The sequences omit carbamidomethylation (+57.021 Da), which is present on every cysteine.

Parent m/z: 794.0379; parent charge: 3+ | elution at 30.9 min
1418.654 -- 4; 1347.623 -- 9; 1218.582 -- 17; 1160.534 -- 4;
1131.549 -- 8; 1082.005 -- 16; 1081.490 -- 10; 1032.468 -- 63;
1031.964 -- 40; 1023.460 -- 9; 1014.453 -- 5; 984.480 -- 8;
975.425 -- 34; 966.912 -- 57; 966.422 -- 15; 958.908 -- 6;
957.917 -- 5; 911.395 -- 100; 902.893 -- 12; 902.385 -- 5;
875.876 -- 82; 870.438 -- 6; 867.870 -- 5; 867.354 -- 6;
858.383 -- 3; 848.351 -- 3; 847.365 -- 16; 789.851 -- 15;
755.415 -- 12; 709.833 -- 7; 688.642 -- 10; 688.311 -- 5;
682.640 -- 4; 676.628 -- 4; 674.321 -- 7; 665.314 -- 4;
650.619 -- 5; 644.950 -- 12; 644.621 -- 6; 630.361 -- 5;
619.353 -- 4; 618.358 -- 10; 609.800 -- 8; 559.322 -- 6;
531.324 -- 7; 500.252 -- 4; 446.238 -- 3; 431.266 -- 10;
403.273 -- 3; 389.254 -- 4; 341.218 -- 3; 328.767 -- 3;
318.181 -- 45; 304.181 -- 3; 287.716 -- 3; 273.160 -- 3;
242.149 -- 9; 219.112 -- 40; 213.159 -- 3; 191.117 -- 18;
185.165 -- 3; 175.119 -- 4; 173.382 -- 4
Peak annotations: 175.119: y(1); 389.254: y(3); 531.324: y(5); 618.358: y(6); 755.415: y(7); 870.438: y(8); 984.480: y(9); 1131.549: y(10); 1218.582: y(11); 609.800: y(11)^2; 1347.623: y(12); 674.321: y(12)^2; 1418.654: y(13); 709.833: y(13)^2; 789.851: y(14)^2; 847.365: y(15)^2; 875.876: y(16)^2; 911.395: y(17)^2; 975.425: y(18)^2; 1031.964: y(19)^2; 688.311: y(19)^3; 1081.490: y(20)^2; 219.112: b(2); 318.181: b(3); 431.266: b(4); 559.322: b(5); 630.361: b(6); 665.314: y(12)-H2O^2; 867.354: y(16)-NH3^2; 902.385: y(17)-H2O^2; 902.893: y(17)-NH3^2; 966.422: y(18)-H2O^2; 966.912: y(18)-NH3^2; 1023.460: y(19)-NH3^2; 191.117: a(2); 403.273: a(4); 185.165: int. VL-CO; 213.159: int. VL; 242.149: int. LQ; 341.218: int. VLQ; 688.642: y(19)^3 isotope; 1032.468: y(19)^2 isotope
Ranking:
1. AFVLQAGDCAESFNDHSAATIR (confidence 99%)
PTMs: only the fixed ones
Molecular formula: C101H154N30O35S
Matched intensity: 88%
Protein match: Phospho-2-dehydro-3-deoxyheptonate aldolase (aroH1, A0A0D8FY20)
Species: Ferrimicrobium acidiphilum
Neutral mass: 2379.092 Da
Order not fixed by the main ion series: A1-F2, T20-I21

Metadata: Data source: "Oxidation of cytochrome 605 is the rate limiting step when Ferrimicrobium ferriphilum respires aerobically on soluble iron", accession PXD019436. The biological material was derived from Ferrimicrobium acidiphilum DSM 19497. The sample: strain: DSM 19497; material: cells. The peptides come from proteins digested with trypsin. The spectra come from Orbitrap Fusion, and fragmentation was by HCD.